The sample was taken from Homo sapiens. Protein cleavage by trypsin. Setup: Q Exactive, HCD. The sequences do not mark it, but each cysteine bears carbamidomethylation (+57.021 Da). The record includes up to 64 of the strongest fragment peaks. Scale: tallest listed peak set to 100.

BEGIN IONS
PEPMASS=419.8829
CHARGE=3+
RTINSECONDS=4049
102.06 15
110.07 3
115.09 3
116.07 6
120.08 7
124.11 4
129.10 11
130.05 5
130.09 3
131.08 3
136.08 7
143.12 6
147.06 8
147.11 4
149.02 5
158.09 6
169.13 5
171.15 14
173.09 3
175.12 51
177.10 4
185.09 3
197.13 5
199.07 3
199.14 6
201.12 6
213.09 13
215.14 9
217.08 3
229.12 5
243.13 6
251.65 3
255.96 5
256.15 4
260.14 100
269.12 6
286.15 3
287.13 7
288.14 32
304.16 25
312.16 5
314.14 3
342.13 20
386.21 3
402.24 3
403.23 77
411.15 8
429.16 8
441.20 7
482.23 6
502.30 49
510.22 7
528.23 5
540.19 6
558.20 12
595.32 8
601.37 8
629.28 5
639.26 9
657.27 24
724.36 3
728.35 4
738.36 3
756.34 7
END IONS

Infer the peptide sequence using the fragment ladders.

The precursor's neutral mass is 1256.627 Da, given m/z 419.8829 and charge 3+.

The y series is read from the C-terminus and starts from water plus a proton (19.018):
y1 175.12: +156.10 = R
y2 304.16: +129.04 = E
y3 403.23: +99.07 = V
y4 502.30: +99.07 = V
y5 601.37: +99.07 = V
Intact peptide (MH+) less the final y ion: 656.26 = a gap that this step does not resolve

With a proton (1.007) as the starting point, the b ladder from the N-terminus reads:
b2 197.13: +196.12 = tentatively P + V, order unknown
b3 312.16: +115.03 = D
b4 441.20: +129.04 = E
b5 528.23: +87.03 = S
b6 657.27: +129.04 = E
b7 756.34: +99.07 = V

That gives <196.12>DESEVVVER; these steps do not settle the rest.

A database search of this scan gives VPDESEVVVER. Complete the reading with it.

196.12 Da is VP, whose residues add up to 196.121.
The peptide's calculated mass is 1256.625 Da.

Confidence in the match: secure, 98%
What each peak is: [(403.23, "y3"), (175.12, "y1"), (502.30, "y4"), (304.16, "y2"), (657.27, "b6"), (342.13, "internal PDE"), (102.06, "imm(E)"), (171.15, "internal VV-CO"), (213.09, "internal PD"), (558.20, "internal PDESE"), (639.26, "b6-H2O"), (429.16, "internal PDES"), (601.37, "y5"), (287.13, "y2-NH3"), (441.20, "b4"), (756.34, "b7"), (510.22, "b5-H2O"), (201.12, "internal EV-CO"), (199.14, "internal VV"), (158.09, "y1-NH3"), (169.13, "a2"), (229.12, "internal EV"), (528.23, "b5"), (629.28, "a6"), (197.13, "b2"), (312.16, "b3"), (728.35, "a7"), (386.21, "y3-NH3"), (217.08, "internal ES"), (199.07, "internal ES-H2O"), (185.09, "internal PD-CO"), (251.65, "y4^2"), (286.15, "y2-H2O")]